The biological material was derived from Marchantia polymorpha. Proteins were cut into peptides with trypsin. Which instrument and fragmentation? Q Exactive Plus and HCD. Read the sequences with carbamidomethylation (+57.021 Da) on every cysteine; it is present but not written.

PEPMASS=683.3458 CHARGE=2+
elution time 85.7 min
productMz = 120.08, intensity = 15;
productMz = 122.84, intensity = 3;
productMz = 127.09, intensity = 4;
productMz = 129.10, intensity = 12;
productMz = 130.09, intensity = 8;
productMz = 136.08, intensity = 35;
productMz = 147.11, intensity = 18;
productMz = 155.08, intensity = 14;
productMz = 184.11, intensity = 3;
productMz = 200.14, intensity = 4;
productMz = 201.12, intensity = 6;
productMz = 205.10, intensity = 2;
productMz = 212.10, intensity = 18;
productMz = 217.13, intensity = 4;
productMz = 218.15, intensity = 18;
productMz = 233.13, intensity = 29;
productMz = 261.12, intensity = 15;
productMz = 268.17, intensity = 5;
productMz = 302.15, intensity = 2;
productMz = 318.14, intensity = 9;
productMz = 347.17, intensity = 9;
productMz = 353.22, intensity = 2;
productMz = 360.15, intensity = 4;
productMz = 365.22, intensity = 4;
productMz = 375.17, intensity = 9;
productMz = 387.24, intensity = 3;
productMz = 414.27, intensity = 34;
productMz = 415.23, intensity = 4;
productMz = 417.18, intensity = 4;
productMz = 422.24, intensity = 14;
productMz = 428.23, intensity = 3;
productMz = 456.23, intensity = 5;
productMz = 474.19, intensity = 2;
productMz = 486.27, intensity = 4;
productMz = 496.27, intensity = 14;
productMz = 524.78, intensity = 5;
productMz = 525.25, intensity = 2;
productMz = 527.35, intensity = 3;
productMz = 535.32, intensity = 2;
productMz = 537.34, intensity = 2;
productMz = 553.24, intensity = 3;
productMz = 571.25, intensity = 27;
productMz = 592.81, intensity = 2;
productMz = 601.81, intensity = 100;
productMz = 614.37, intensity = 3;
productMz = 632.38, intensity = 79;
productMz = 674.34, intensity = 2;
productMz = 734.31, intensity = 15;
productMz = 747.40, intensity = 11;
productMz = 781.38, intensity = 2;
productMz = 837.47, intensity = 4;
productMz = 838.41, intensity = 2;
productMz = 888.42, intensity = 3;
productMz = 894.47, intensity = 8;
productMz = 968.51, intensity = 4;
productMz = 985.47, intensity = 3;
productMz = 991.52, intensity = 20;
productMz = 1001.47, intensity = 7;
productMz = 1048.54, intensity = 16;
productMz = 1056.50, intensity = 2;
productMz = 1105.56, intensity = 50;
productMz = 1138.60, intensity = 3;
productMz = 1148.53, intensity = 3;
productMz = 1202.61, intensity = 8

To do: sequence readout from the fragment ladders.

Taking the precursor at m/z 683.3458 with its charge of 2+, we get a neutral mass of 1364.677 Da.

The y ladder begins at 19.018 (water plus a proton) and is read from the C-terminus:
y1 147.11: +128.09 = K
y2 218.15: +71.04 = A
y3 365.22: +147.07 = F
y4 422.24: +57.02 = G
y5 535.32: +113.08 = L/I
y6 632.38: +97.06 = P
y7 747.40: +115.02 = D
y8 894.47: +147.07 = F
y9 991.52: +97.05 = P
y10 1048.54: +57.02 = G
y11 1105.56: +57.02 = G
y12 1202.61: +97.05 = P
Last y ion to whole peptide (MH+): 163.07 = Y

b-ion ladder, read starting at the N-terminus, from a single proton (1.007):
b2 261.12: +260.11 = tentatively L/I + M(+15.99), or P + Y, order unknown
b3 318.14: +57.02 = G
b4 375.17: +57.03 = G
b? 734.31: +359.14 = unidentified residues
b? 1001.47: +267.16 = unidentified residues
b? 1148.53: +147.06 = F
Spacing between the final b ion and MH+ minus water: 199.14 = tentatively A + K, order unknown

The peptide assignment is YPGGPFDPLGFAK, for which the calculated mass is 1364.676 Da. Caveat: nothing in these steps tells L from I.

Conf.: 0.99
Marked peaks:
ion	m/z
y1	147.11
y2	218.15
y3	365.22
y4	422.24
y5	535.32
y6	632.38
y7	747.40
y8	894.47
y9	991.52
y9++	496.27
y10	1048.54
y10++	524.78
y11	1105.56
y12	1202.61
y12++	601.81
b2	261.12
b3	318.14
b4	375.17
b7	734.31
b10	1001.47
b11	1148.53
y1-H2O	129.10
y1-NH3	130.09
y2-H2O	200.14
y2-NH3	201.12
y12-H2O++	592.81
a2	233.13
a4	347.17
parent-H2O++	674.34
internal-PG-CO	127.09
internal-PG	155.08
internal-GF	205.10
internal-PGG	212.10
internal-PLG	268.17
internal-GPF	302.15
internal-PFD	360.15
internal-PLGF	415.23
internal-GPFD	417.18
internal-PGGPF	456.23
internal-PLGFA	486.27
internal-PGGPFD	571.25
F immonium	120.08
Y immonium	136.08